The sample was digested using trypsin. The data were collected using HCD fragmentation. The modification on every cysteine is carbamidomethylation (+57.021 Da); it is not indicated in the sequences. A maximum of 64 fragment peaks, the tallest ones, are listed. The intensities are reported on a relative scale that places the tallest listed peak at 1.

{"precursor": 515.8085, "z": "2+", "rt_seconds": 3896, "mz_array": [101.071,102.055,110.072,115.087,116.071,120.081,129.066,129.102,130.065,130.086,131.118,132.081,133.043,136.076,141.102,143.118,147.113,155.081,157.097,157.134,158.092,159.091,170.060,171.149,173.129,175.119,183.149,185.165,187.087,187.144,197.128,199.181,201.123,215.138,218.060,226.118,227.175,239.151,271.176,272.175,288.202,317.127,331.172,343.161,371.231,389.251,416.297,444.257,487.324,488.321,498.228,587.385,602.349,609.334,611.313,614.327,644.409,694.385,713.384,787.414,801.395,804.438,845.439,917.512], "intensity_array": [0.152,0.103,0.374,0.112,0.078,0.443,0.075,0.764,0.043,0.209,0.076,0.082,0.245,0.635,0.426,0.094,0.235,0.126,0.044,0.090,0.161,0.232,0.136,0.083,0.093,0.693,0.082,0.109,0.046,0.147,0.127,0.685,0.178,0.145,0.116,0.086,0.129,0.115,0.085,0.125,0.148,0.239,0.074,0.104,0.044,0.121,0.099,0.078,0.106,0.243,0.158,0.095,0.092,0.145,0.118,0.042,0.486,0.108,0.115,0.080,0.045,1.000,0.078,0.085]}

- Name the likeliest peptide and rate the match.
  1. IICGVVTIR (99%)

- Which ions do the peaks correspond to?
  175.12 y1
288.20 y2
389.25 y3
488.32 y4
587.39 y5
644.41 y6
804.44 y7
917.51 y8
227.18 b2
158.09 y1-NH3
271.18 y2-NH3
787.41 y7-NH3
199.18 a2
317.13 int. CGV
133.04 imm(C(cam))